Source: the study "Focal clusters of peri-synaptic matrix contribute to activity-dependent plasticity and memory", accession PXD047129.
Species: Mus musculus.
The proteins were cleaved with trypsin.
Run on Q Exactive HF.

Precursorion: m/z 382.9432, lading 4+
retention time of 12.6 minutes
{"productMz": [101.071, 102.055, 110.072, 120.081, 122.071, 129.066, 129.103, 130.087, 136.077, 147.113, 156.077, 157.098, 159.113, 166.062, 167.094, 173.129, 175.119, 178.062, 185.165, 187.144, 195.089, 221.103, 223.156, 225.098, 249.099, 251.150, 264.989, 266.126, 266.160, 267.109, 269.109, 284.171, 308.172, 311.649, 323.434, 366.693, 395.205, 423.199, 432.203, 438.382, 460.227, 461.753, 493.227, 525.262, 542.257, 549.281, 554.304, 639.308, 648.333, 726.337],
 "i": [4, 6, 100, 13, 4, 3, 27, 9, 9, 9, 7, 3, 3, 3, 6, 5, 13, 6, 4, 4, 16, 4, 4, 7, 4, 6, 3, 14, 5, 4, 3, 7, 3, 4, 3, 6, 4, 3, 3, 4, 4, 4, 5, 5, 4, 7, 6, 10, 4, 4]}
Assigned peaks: 147.113: y1 +K, 284.171: y2 +H, 542.257: y4 +EE, 639.308: y5 +P, 726.337: y6 +S, 432.203: y7^2 +H, 525.262: y9^2 +SV, 129.066: b2 +AG, 266.126: b3 +H, 129.103: y1-H2O, 130.087: y1-NH3, 266.160: y2-H2O, 395.205: y3-H2O, 311.649: y5-NH3^2, 423.199: y7-H2O^2, 549.281: b6-H2O, 101.071: a2, 167.094: internal GH-CO, 195.089: internal GH, 223.156: internal HL-CO, 225.098: internal HS, 249.099: internal EH-H2O, 251.150: internal HL, 267.109: internal EH, 308.172: internal GHL, 102.055: immonium E, 110.072: immonium H
Ranking:
#1 AGHLTSVHSPEEHK | very strong, 99%
Modifications: none
Theoretical neutral mass: 1527.7430 Da
Mass error: +0.5 ppm
Cleavages seen: 9 of 13
Organism: Mus musculus